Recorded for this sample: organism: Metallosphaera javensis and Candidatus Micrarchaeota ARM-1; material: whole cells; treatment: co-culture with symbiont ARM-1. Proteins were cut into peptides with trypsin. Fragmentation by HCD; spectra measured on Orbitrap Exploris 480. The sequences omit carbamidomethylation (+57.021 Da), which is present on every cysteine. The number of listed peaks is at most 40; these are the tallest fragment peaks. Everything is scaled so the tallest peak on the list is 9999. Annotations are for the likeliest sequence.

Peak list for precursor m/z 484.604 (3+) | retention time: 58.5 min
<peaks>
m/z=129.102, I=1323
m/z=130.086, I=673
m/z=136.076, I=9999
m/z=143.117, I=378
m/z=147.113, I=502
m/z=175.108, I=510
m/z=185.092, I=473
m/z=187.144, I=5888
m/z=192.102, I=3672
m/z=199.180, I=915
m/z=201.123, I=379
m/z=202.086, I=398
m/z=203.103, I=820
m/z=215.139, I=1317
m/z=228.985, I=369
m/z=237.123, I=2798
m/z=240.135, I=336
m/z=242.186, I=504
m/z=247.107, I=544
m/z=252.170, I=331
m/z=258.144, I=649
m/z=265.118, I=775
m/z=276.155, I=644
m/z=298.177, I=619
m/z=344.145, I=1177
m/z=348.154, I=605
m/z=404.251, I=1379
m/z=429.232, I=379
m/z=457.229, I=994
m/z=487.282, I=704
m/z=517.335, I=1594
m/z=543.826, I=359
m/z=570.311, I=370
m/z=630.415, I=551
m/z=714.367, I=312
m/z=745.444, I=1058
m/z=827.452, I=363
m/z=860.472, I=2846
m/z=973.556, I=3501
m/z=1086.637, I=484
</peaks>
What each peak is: {"y1 +K": 147.11, "y2 +E": 276.16, "y3 +K": 404.25, "y4 +L": 517.34, "y5 +I": 630.42, "y6 +D": 745.44, "y7 +D": 860.47, "y8 +I": 973.56, "y8++": 487.28, "y9 +I": 1086.64, "y9++": 543.83, "b2 +YT": 265.12, "y1-H2O": 129.10, "y1-NH3": 130.09, "y2-H2O": 258.14, "b2-H2O": 247.11, "b3-H2O": 348.15, "a2": 237.12, "int. TT-CO": 175.11, "int. TT-H2O": 185.09, "int. TI-CO": 187.14, "int. TT": 203.10, "int. TI": 215.14, "int. LK": 242.19, "int. IDD": 344.15, "int. IIDD": 457.23, "Y immonium": 136.08}
Hits:
* YTTIIDDILKEK, probability 0.99
PTMs: none; Molecular formula: C66H110N14O22; Calculated monoisotopic mass: 1450.7919 Da; Matched intensity: 83%; Bond coverage: 10 of 11; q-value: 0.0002; Precursor neutral mass: 1450.790 Da; Stretches of unproven order: Y1-T2